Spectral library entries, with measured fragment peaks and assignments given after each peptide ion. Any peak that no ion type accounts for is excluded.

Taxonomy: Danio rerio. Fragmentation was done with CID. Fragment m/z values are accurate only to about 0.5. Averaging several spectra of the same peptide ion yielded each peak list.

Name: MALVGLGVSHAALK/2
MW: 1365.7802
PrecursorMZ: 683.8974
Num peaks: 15
316.20 26 b3+
526.40 20 y11++
539.40 25 y5+
626.40 56 y6+
627.40 19 y6+ iso1
725.40 28 y7+
782.40 100 y8+
783.40 44 y8+ iso1
895.60 22 y9+
952.60 97 y10+
953.60 46 y10+ iso1
1036.60 19 b11+
1051.80 22 y11+
1107.60 23 b12+
1108.60 18 b12+ iso1
Confidence in the match: 0.99

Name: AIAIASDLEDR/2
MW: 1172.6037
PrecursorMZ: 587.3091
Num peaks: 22
369.20 12 b4+
419.20 23 y3+
440.40 27 b5+
441.20 10 b5+ iso1
495.40 18 y9++
509.40 12 b6-H2O+
527.40 13 b6+
532.40 19 y4+
578.40 48 precursor-H2O++
642.40 13 b7+
647.40 35 y5+
648.40 13 y5+ iso1
734.40 82 y6+
735.40 40 y6+ iso1
787.40 14 y7-H2O+
805.40 100 y7+
806.40 43 y7+ iso1
884.60 14 b9+
918.60 25 y8+
919.40 11 y8+ iso1
989.60 42 y9+
990.60 20 y9+ iso1
Confidence in the match: 0.99